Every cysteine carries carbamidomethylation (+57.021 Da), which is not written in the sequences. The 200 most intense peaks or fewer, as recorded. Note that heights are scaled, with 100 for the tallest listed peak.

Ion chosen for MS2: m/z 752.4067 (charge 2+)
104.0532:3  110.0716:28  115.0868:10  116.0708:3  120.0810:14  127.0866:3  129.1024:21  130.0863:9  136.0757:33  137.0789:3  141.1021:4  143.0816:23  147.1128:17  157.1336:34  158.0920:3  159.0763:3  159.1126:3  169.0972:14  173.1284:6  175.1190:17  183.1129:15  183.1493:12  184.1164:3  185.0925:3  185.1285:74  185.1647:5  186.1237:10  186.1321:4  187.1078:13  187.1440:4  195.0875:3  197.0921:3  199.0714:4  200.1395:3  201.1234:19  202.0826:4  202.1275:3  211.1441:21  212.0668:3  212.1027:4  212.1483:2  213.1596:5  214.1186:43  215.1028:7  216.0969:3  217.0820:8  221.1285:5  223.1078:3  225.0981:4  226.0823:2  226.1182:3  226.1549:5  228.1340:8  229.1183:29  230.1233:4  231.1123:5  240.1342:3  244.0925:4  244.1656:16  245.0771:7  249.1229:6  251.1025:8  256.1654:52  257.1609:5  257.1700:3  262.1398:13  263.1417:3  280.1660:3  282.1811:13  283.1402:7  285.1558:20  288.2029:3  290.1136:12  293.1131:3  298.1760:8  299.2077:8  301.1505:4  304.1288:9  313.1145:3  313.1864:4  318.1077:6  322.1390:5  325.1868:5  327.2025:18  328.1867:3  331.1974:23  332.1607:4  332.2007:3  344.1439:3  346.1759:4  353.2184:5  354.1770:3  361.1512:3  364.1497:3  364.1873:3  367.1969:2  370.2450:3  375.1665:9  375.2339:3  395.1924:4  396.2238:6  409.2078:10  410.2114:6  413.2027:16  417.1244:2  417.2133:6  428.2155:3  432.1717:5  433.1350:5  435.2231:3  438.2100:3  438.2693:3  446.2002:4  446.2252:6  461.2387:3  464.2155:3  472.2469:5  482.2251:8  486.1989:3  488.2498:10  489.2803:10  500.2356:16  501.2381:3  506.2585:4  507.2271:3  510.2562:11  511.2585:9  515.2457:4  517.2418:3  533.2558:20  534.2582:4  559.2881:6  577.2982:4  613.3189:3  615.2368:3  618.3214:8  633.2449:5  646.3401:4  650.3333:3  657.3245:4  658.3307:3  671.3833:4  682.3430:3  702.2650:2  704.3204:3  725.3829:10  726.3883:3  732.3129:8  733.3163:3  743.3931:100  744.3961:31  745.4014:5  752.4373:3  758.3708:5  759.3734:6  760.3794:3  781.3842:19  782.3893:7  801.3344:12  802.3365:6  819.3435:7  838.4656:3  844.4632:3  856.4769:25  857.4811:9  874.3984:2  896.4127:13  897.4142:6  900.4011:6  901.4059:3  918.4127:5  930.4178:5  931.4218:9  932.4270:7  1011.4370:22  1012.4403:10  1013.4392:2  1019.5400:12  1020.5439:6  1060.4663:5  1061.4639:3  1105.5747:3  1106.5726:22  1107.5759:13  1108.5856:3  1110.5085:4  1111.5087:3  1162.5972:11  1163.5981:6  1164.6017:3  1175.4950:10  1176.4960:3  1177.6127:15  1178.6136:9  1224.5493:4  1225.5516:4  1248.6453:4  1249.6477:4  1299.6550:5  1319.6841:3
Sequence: IAAAASYLPLSDSPK
Assignment confidence: 99%
Bonds covered: 13 of 14
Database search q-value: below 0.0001
Peak identities: [(147.1128, "y(1)"), (244.1656, "y(2)"), (331.1974, "y(3)"), (446.2252, "y(4)"), (533.2558, "y(5)"), (646.3401, "y(6)"), (743.3931, "y(7)"), (856.4769, "y(8)"), (1019.5400, "y(9)"), (1106.5726, "y(10)"), (1177.6127, "y(11)"), (1248.6453, "y(12)"), (1319.6841, "y(13)"), (185.1285, "b(2)"), (256.1654, "b(3)"), (327.2025, "b(4)"), (129.1024, "y(1)-H2O"), (130.0863, "y(1)-NH3"), (226.1549, "y(2)-H2O"), (313.1864, "y(3)-H2O"), (428.2155, "y(4)-H2O"), (515.2457, "y(5)-H2O"), (725.3829, "y(7)-H2O"), (838.4656, "y(8)-H2O"), (157.1336, "a(2)"), (299.2077, "a(4)"), (214.1186, "internal-AAA"), (280.1660, "internal-PLS-H2O"), (285.1558, "internal-AAAA"), (298.1760, "internal-PLS"), (301.1505, "internal-AAAS"), (304.1288, "internal-ASY-H2O"), (322.1390, "internal-ASY"), (346.1759, "internal-SYL-H2O"), (364.1873, "internal-SYL"), (413.2027, "internal-PLSD"), (435.2231, "internal-ASYL"), (461.2387, "internal-SYLP"), (500.2356, "internal-PLSDS"), (136.0757, "immonium Y"), (137.0789, "immonium Y 13C"), (186.1321, "b(2) 13C"), (257.1700, "b(3) 13C"), (332.2007, "y(3) 13C"), (501.2381, "internal-PLSDS 13C"), (534.2582, "y(5) 13C"), (726.3883, "y(7)-H2O 13C"), (744.3961, "y(7) 13C"), (745.4014, "y(7) 13C2"), (857.4811, "y(8) 13C"), (1020.5439, "y(9) 13C"), (1107.5759, "y(10) 13C"), (1108.5856, "y(10) 13C2"), (1178.6136, "y(11) 13C"), (1249.6477, "y(12) 13C")]
Likely interfering peptide: LDVNEGDTFTFDK (2+, m/z 750.85): b(2) 229.1183, y(2) 262.1398, b(3) 328.1867, y(3) 409.2078, y(4) 510.2562, y(5) 657.3245, y(6) 758.3708, y(8) 930.4178

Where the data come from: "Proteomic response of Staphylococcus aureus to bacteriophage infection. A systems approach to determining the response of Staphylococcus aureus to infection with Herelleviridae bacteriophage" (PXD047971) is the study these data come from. Species: Staphylococcus aureus. Conditions of this sample: strain: SA191REV (sequence type 239); material: cells; medium: LB. The protease here was trypsin. The data come from Q Exactive HF.